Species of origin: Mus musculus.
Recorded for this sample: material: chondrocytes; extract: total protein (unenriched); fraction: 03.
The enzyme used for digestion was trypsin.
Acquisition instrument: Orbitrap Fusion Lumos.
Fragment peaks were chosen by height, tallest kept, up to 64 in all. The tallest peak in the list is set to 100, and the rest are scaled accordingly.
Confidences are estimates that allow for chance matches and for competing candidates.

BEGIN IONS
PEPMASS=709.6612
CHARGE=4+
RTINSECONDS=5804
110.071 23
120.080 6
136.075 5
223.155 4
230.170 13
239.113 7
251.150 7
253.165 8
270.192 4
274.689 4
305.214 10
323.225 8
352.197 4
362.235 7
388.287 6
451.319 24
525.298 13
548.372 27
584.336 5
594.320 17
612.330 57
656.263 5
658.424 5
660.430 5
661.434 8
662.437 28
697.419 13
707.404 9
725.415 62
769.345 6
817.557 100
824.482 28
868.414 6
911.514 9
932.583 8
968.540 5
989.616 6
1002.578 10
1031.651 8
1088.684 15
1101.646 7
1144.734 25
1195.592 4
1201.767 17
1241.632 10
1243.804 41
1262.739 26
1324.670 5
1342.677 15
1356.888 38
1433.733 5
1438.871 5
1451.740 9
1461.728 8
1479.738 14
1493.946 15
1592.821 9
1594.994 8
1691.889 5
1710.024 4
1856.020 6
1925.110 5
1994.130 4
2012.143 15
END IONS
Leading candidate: [TMTpro]-GYSLVSGGTDTHLVLVDLRPK[TMTpro] (confidence 0.99)
Modified residues: a TMTpro tag on the N-terminus and a TMTpro tag on K21 | Formula: C115[13C]14H213N29[15N]4O37 | Precursor error: +0.2 ppm | Cleavages seen: 18 of 20 | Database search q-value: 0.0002 | Observed mass: 2834.616 Da | Residues the ladder does not order: G8-T9, L18-R19
Annotation:
| m/z | ion |
|---|---|
| 817.557 | y4 |
| 725.415 | b4 |
| 612.330 | b3 |
| 1243.804 | y8 |
| 1356.888 | y9 |
| 824.482 | b5 |
| 548.372 | y2 |
| 1144.734 | y7 |
| 451.319 | y1 |
| 110.071 | Imm-H |
| 594.320 | b3-H2O |
| 2012.143 | y16 |
| 1493.946 | y10 |
| 1342.677 | b11 |
| 1479.738 | b12 |
| 525.298 | b2 |
| 697.419 | a4 |
| 1241.632 | b10 |
| 305.214 | cleaved tag |
| 1592.821 | b13 |
| 707.404 | b4-H2O |
| 1451.740 | a12 |
| 911.514 | b6 |
| 1031.651 | y6 |
| 932.583 | y5 |
| 1461.728 | b12-H2O |
| 1594.994 | y11 |
| 362.235 | b1 |
| 251.150 | int HL |
| 239.113 | int TH |
| 1691.889 | b14 |
| 968.540 | b7 |
| 136.075 | Imm-Y |
| 584.336 | a3 |
| 1925.110 | y15 |
| 1324.670 | b11-H2O |
| 1994.130 | y16-H2O |
| 223.155 | int HL-CO |
| 352.197 | int THL |
| 270.192 | int LR |
| 1710.024 | y12 |
| 274.689 | y2++ |